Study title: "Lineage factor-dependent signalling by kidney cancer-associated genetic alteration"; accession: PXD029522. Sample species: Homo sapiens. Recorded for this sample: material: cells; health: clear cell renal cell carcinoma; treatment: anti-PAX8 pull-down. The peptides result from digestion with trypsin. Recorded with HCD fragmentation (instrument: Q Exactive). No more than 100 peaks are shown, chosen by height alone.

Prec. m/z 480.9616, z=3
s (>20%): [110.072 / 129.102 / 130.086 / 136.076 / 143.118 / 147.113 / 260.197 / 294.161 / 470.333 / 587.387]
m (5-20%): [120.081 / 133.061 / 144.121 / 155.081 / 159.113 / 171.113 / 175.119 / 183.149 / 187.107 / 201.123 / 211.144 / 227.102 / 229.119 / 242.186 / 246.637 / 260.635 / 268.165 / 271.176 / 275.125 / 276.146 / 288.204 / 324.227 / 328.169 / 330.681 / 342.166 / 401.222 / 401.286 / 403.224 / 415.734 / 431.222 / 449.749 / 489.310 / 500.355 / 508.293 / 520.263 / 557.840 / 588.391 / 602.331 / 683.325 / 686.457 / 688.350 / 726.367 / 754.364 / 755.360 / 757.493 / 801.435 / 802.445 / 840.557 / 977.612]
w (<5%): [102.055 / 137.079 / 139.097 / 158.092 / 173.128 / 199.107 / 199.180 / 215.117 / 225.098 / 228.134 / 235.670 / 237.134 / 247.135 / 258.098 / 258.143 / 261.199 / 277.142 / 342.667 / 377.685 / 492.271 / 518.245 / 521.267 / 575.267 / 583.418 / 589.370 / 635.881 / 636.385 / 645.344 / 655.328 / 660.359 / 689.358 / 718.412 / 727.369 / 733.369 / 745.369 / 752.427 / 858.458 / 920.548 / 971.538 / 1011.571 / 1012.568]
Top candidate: GLGVHHSGILPILK (99%)
Mods: none
Elemental formula: C67H113N19O16
Matched intensity: 42%
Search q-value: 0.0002
From protein: Superkiller complex protein 2 (SKIC2, Q15477)
Protein positions: 631-644
Measured neutral mass: 1439.863 Da
Order taken from the database: G1-L2, P11-I12
Labelled peaks: 110.072 immonium H, 129.102 y1-H2O, 130.086 y1-NH3, 143.118 a2, 144.121 a2 M+1, 147.113 y1, 171.113 b2, 228.134 b3, 235.670 y4++, 242.186 y2-H2O, 258.143 int SGI, 260.197 y2, 261.199 y2 M+1, 324.227 int ILP, 470.333 y4, 489.310 y9++, 557.840 y10++, 583.418 y5, 635.881 y12++, 636.385 y12++ M+1, 660.359 a7, 688.350 b7, 689.358 b7 M+1, 745.369 b8, 840.557 y8, 858.458 b9, 971.538 b10, 977.612 y9
Probably mixed in: RHPEYAVSVLLR/3 at m/z 480.61, with 175.119 y1, 288.204 y2, 401.286 y3, 500.355 y4, 520.263 b4, 587.387 y5, 683.325 b5, 686.457 y6, 754.364 b6, 757.493 y7